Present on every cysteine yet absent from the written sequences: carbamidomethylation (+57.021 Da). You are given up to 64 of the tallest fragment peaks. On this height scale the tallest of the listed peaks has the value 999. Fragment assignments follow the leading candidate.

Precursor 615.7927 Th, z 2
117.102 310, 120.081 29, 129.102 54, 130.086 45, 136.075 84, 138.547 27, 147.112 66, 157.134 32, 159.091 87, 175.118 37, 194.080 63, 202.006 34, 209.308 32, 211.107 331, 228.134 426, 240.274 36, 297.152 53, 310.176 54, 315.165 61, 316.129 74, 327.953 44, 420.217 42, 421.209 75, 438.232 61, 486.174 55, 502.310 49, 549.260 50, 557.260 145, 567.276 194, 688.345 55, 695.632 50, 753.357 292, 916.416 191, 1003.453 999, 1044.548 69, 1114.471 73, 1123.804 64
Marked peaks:
147.112 → y1
310.176 → y2
438.232 → y3
567.276 → y4
753.357 → y5
916.416 → y6
1003.453 → y7
228.134 → b2
315.165 → b3
129.102 → y1-H2O
130.086 → y1-NH3
421.209 → y3-NH3
549.260 → y4-H2O
1114.471 → y8-NH3
557.260 → y8-H2O++
211.107 → b2-NH3
297.152 → b3-H2O
316.129 → WE internal
136.075 → imm Y
159.091 → imm W
Candidate: VQSYWEQYK
Probability: 99%
PTMs: none
Protein match: dTDP-D-glucose 4,6-dehydratase (TGDS, O95455)
Residues whose order the peaks leave open: V1-Q2

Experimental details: The sample derives from Homo sapiens. Fragmentation method: HCD.